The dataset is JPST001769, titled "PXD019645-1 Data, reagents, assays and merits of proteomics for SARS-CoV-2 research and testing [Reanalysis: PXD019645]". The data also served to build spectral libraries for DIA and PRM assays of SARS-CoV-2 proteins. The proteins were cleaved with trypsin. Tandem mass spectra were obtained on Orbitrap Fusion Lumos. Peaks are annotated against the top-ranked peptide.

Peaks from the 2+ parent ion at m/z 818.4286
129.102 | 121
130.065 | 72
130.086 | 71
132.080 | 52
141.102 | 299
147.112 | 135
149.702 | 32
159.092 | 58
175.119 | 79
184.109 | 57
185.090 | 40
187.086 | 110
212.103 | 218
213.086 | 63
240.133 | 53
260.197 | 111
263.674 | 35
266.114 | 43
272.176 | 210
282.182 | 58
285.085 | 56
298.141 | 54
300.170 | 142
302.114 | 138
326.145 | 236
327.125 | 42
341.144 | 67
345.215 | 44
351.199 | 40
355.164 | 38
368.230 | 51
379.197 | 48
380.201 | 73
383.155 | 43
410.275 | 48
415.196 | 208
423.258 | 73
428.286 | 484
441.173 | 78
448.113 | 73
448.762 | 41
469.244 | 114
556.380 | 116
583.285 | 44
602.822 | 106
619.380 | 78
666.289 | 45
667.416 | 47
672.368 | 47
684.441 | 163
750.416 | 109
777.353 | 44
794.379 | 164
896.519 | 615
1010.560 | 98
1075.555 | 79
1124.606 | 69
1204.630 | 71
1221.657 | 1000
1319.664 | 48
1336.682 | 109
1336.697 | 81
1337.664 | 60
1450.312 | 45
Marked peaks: y1-H2O+ at 129.102, y1-NH3+ at 130.086, y1+ at 147.112, immonium W at 159.092, int PN-CO at 184.109, int DP-CO at 185.090, int PN at 212.103, int DP at 213.086, y2+ at 260.197, a2+ at 272.176, int PAL at 282.182, b2+ at 300.170, int WD at 302.114, int PNN at 326.145, int PDQ at 341.144, y4-H2O+ at 410.275, b3+ at 415.196, y4+ at 428.286, int DPNN at 441.173, y8++ at 448.762, y5+ at 556.380, y11-NH3++ at 602.822, y6-NH3+ at 667.416, y6+ at 684.441, y8+ at 896.519, y9+ at 1010.560, y10+ at 1124.606, y11-NH3+ at 1204.630, y11+ at 1221.657, y12-NH3+ at 1319.664, y12+ at 1336.682
Potential peptides:
1) LWDPNNPDQKPALK - 99%
Formula: C74H114N20O22
Bonds covered: 10 of 13
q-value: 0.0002
Order not shown by the fragments: L1-W2, P7-D8, P11-A12